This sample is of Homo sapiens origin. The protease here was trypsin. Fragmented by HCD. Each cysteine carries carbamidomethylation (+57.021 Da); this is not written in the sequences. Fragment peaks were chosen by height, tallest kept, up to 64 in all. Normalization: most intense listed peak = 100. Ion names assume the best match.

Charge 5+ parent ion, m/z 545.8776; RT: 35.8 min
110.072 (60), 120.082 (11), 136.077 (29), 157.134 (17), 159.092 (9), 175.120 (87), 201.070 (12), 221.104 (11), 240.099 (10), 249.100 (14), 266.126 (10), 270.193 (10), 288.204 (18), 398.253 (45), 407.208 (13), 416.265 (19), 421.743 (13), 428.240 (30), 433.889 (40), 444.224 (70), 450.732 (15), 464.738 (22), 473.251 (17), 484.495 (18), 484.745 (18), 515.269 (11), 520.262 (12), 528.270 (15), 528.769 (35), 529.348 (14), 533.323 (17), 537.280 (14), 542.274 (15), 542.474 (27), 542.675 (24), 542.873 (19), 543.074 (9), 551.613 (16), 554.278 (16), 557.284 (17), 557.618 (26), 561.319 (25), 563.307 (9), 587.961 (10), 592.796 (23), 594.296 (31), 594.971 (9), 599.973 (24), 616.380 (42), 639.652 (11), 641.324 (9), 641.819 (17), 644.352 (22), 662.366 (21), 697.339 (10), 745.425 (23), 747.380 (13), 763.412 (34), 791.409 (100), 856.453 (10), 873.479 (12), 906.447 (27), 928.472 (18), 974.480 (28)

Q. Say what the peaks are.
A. 175.120 y(1), 444.224 y(4), 450.732 y(7)++, 433.889 y(10)+++, 599.973 y(14)+++, 270.193 b(2), 398.253 b(3), 561.319 b(4), 662.366 b(5), 791.409 b(6), 928.472 b(7), 464.738 b(7)++, 528.769 b(8)++, 592.796 b(9)++, 557.284 b(13)+++, 697.339 y(6)-NH3, 520.262 y(8)-NH3++, 641.324 y(10)-H2O++, 641.819 y(10)-NH3++, 644.352 b(5)-H2O, 533.323 a(4), 763.412 a(6), 542.274 precursor-H2O^5, 542.474 precursor-NH3^5, 266.126 internal HQ, 110.072 imm. H, 136.077 imm. Y, 159.092 imm. W, 542.675 precursor-NH3^5 isotope, 542.873 precursor-NH3^5 2nd isotope, 543.074 precursor-NH3^5 3rd isotope, 557.618 b(13)+++ isotope

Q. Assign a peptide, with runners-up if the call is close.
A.
- RLQYTEHQQLEGWRWNRPGDR (near certain)

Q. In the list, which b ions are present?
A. b2, b3, b4, b5, b6, b7, b8, b9 and b13.

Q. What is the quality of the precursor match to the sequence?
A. Calculation gives m/z 545.8749, hence an error of +4.9 ppm.

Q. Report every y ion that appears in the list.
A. y1, y4, y7, y10 and y14.

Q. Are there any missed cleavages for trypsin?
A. The missed-cleavage count is 2, with no cut after R1 and R14.